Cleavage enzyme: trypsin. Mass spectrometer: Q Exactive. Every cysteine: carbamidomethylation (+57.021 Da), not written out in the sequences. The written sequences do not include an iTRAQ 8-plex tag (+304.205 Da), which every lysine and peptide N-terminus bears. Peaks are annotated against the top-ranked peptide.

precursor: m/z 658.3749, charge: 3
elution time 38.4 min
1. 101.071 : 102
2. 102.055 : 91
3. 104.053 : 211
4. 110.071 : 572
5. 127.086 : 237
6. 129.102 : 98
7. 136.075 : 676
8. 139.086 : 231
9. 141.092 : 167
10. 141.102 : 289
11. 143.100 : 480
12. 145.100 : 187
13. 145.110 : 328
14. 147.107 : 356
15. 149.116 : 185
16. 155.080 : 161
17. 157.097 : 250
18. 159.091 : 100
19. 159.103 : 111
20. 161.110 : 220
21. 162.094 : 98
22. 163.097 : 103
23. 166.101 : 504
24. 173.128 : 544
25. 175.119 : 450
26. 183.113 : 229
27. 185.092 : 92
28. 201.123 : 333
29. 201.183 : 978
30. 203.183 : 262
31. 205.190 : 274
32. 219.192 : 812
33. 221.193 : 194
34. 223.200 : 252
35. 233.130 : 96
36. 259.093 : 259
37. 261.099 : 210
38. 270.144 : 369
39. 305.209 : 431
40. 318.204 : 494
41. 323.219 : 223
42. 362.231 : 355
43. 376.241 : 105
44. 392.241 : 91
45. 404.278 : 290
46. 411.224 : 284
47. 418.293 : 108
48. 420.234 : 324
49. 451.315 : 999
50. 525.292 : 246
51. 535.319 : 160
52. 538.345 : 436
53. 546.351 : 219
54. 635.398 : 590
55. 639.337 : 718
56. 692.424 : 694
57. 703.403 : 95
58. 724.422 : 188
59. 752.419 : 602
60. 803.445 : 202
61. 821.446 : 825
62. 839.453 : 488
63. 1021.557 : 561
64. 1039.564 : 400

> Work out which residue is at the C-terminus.
K, that is, lysine.

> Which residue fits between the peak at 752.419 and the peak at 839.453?
Observed 87.034, residue mass 87.032, matched to serine (S).

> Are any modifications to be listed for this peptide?
The answer is no.

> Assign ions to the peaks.
451.315: y1
538.345: y2
635.398: y3
318.204: y3 2+
692.424: y4
362.231: b1
525.292: b2
639.337: b4
752.419: b5
839.453: b6
1039.564: b8
803.445: y5-H2O
821.446: b6-H2O
1021.557: b8-H2O
724.422: a5
102.055: imm(E)
136.075: imm(Y)
305.209: tag ion

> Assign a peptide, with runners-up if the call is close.
GYGGLSLSIEGPSK
Confidence: high

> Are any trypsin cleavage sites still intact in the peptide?
Missed sites: 0.

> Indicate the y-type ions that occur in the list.
y1, y2, y3 and y4.